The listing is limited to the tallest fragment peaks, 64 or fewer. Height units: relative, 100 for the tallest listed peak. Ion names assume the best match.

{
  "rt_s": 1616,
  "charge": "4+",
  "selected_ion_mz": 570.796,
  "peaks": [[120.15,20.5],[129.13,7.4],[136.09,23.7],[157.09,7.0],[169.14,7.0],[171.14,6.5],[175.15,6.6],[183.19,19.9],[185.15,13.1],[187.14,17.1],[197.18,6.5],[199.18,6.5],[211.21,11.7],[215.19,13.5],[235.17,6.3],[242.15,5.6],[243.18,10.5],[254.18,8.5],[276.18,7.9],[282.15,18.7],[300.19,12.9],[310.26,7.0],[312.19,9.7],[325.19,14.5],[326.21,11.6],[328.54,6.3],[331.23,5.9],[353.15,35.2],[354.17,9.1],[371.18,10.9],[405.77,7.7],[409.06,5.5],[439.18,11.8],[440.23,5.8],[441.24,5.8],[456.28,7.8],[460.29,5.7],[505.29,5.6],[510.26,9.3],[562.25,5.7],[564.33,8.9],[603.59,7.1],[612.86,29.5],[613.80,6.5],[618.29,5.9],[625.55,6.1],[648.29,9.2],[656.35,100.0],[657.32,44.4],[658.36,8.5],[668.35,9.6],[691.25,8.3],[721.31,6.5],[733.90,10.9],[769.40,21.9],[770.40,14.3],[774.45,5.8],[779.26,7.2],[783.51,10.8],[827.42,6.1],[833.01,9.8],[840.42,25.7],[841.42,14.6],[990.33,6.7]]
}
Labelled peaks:
* 120.15 = immonium F
* 136.09 = immonium Y
* 175.15 = y1
* 215.19 = a2
* 243.18 = b2
* 312.19 = y2
* 441.24 = y3
* 564.33 = y9 2+
* 612.86 = y10 2+
* 668.35 = y11-H2O 2+
* 733.90 = y12 2+
* 783.51 = y13 2+
* 827.42 = b14 2+
* 833.01 = y14 2+
* 990.33 = y8
Proposed peptide: ELYPIVVIEPHTDFSVEHR - 0.99
Modified residues: none
Theoretical neutral mass: 2279.1586 Da
Matched intensity: 23%
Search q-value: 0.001
Neutral mass: 2279.155 Da
Stretches of unproven order: E1-L2, Y3-I5, I8-E9, T12-F14, S15-V16

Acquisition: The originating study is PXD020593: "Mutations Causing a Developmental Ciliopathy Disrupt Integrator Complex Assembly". Species in the dataset: Drosophila melanogaster and Homo sapiens. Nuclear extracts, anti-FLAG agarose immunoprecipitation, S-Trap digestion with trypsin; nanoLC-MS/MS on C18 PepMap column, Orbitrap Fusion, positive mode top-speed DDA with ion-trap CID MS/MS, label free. Recorded for this sample: strain: S2. Digestion protease: trypsin. Spectra were acquired on Orbitrap Fusion. Fragments were measured at unit resolution, so match them within 0.5 m/z.